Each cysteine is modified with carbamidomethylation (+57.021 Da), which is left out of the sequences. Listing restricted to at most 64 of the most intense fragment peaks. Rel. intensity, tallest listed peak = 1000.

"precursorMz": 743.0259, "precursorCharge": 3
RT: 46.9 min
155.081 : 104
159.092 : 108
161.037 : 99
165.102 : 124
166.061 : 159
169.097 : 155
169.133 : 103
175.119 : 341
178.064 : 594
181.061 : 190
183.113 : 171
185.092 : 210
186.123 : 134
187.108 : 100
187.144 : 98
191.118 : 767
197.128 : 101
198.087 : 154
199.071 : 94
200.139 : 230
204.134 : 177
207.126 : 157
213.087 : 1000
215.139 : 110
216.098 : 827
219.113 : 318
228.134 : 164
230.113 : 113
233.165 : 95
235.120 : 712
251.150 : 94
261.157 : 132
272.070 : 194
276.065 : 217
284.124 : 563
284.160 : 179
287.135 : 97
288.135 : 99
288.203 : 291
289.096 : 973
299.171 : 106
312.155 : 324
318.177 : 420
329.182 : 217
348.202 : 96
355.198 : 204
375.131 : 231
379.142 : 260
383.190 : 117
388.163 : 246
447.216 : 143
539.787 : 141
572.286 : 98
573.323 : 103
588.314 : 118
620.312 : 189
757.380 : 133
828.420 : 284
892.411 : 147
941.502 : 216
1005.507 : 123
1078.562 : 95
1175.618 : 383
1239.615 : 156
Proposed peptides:
- AFCQVAPDVPHLANM(ox)LEGGGK [90%]
Mods: oxidation on M15 | Bond coverage: 9 of 20 | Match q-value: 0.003 | Stretches of unproven order: A1-F2, Q4-V9, P10-H11, A13-L16, G20-K21
Peak labels: 186.123 = y2-H2O | 187.108 = y2-NH3 | 191.118 = a2 | 204.134 = y2 | 219.113 = b2 | 261.157 = y3 | 318.177 = y4 | 379.142 = b3 | 447.216 = y5 | 588.314 = y12-CH4SO++ | 620.312 = y12++ | 757.380 = y8-CH4SO | 828.420 = y9-CH4SO | 892.411 = y9 | 941.502 = y10-CH4SO | 1005.507 = y10 | 1078.562 = y11-CH4SO | 1175.618 = y12-CH4SO | 1239.615 = y12

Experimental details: Digestion enzyme: trypsin. Ion dissociation was performed by HCD.